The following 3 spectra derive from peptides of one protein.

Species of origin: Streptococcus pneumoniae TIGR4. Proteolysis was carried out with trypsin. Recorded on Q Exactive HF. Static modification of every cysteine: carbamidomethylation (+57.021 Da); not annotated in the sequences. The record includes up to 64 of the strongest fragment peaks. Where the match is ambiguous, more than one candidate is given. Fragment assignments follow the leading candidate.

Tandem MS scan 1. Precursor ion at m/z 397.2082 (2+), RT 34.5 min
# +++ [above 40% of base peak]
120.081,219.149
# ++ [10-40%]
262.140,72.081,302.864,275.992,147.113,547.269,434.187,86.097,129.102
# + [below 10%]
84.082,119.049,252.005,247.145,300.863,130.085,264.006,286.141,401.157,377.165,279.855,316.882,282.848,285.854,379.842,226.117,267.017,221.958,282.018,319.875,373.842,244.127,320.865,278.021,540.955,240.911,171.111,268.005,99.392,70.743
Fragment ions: imm. V = 72.081, imm. K-NH3 = 84.082, imm. L/I = 86.097, imm. F = 120.081, y1-H2O = 129.102, y1-NH3 = 130.085, y1 = 147.113, a2 = 219.149, y2-H2O = 244.127, b2 = 247.145, y2 = 262.140, internal LGD = 286.141, y3 = 377.165, y4 = 434.187, y5 = 547.269
Match: FVLGDDK
Confidence: high, 99%

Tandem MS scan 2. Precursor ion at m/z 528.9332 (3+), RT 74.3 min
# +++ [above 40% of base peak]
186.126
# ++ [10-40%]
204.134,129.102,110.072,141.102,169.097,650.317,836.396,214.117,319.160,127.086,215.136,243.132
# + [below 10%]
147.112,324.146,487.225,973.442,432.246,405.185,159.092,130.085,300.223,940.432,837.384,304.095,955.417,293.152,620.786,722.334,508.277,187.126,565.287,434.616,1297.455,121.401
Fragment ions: imm. H = 110.072, y1-H2O = 129.102, y1-NH3 = 130.085, y1 = 147.112, imm. W = 159.092, a2 = 186.126, y2 = 204.134, b2 = 214.117, internal LE-CO = 215.136, internal LE = 243.132, y3 = 319.160, internal HW = 324.146, y4 = 432.246, y8^2 = 487.225, y10^2 = 565.287, y11-H2O^2 = 620.786, y6 = 650.317, y7 = 836.396, y8 = 973.442
Match: NVLEGVHWSMLDGK
Confidence: high, 99%

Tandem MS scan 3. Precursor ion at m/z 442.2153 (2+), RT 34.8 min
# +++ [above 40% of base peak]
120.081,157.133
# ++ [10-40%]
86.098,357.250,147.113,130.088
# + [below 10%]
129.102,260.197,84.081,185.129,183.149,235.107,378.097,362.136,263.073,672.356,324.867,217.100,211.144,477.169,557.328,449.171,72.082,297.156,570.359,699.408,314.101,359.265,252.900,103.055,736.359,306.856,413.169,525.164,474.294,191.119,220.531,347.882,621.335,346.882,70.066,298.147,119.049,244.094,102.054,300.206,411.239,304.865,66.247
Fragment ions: imm. V = 72.082, imm. K-NH3 = 84.081, imm. L/I = 86.098, imm. F = 120.081, y1-H2O = 129.102, y1-NH3 = 130.088, y1 = 147.113, a2 = 235.107, y2 = 260.197, y3 = 359.265, internal M[Oxidation]DV = 362.136, internal DM[Oxidation]D = 378.097, y4 = 474.294, internal DM[Oxidation]DV = 477.169, b4 = 525.164, y5-CH4SO = 557.328, y5 = 621.335, y6-CH4SO = 672.356, y6 = 736.359
Match: FDM[Oxidation]DVIK
Confidence: high, 99%

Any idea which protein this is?
PTS system sucrose-specific EIIBCA component (SP_1884, A0A0H2URK8).

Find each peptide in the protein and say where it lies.
FVLGDDK (33-39), NVLEGVHWSMLDGK (131-144), FDMDVIK (607-613).

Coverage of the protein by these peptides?
28 of 655 amino acid residues (4%).